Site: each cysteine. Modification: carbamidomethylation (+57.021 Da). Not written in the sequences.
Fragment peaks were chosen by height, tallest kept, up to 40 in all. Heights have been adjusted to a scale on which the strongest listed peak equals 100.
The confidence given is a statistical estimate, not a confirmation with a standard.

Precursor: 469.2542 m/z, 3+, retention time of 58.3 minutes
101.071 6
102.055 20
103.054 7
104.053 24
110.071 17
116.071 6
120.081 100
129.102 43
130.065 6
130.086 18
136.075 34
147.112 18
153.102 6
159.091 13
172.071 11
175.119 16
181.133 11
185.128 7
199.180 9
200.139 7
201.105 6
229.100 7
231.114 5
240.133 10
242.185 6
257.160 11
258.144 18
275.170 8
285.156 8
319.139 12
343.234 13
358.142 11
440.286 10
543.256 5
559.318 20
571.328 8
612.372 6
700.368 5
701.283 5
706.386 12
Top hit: KLTPMEFGNLQK, high
Elemental formula: C63H104N16O18S | Monoisotopic mass: 1404.7435 Da | Precursor mass error: -2.0 ppm | Matched intensity: 70% | Backbone bonds with an ion: 8 of 11 | Protein: Mucin-5AC (MUC5AC, P98088) | Protein's organism: Homo sapiens | Measured neutral mass: 1404.741 Da | Peptide ends: one end was not made by the enzyme | Order not shown by the fragments: K1-L2, G8-L10
Marked peaks:
ion	m/z
immonium Q	101.071
immonium E	102.055
immonium M	104.053
immonium F	120.081
y1-18	129.102
y1-17	130.086
y1	147.112
int. GN	172.071
int. PM-28	201.105
int. PM	229.100
b2	242.185
y2-18	257.160
y2-17	258.144
y2	275.170
int. GNL	285.156
int. FGN	319.139
b3	343.234
int. PME	358.142
b4	440.286
y5	559.318
b5	571.328
b6	700.368
y6	706.386

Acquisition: Species listed for the study: Mycobacterium tuberculosis and Homo sapiens. Experimental condition: extract: FASP tryptic digest. The enzyme used for digestion was trypsin. Peptides were fragmented with HCD and the spectra were recorded on Q Exactive.